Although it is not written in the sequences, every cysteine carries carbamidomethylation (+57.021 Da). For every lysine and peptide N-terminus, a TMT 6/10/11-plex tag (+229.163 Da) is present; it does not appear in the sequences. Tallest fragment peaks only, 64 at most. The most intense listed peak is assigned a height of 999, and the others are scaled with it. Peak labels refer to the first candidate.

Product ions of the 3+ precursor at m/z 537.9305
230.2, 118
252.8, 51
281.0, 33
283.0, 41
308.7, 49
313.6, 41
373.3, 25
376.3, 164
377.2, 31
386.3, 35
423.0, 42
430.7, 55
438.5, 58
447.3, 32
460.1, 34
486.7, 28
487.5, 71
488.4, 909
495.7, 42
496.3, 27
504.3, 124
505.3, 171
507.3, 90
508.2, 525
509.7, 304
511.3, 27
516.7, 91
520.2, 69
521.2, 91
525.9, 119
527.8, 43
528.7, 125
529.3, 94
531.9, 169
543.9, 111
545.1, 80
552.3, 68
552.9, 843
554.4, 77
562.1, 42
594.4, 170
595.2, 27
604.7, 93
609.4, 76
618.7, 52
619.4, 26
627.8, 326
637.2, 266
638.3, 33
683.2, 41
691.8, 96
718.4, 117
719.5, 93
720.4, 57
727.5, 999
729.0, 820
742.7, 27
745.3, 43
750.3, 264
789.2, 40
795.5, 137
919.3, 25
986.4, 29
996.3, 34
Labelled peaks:
y4^2+	373.3
y1	376.3
y1 isotope	377.2
y5^2+	423.0
y6^2+	488.4
y2	507.3
b2	508.2
b6^2+	509.7
prec-18^3+	531.9
y7^2+	552.9
y3	594.4
y3 isotope	595.2
a3	609.4
b3	637.2
b3 isotope	638.3
y4	745.3
b4-18	750.3
Proposed sequence: YDEMVESMK and a sodium ion in place of a proton (+21.982 Da), position not fixed by the fragments
Match probability: 90%
Competing matches: none in contention
Measured neutral mass: 1610.770 Da

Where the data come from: The specimen is from Mus musculus. Conditions of this sample: material: liver; strain: Collaborative Cross inbred strains (mixed); mixed: 10 Collaborative Cross mice of both sexes plus pooled reference channel. The peptides result from digestion with trypsin. The fragmentation method was CID, and the measurements were made on Orbitrap Fusion Lumos. Fragments were measured at unit resolution, so match them within 0.5 m/z.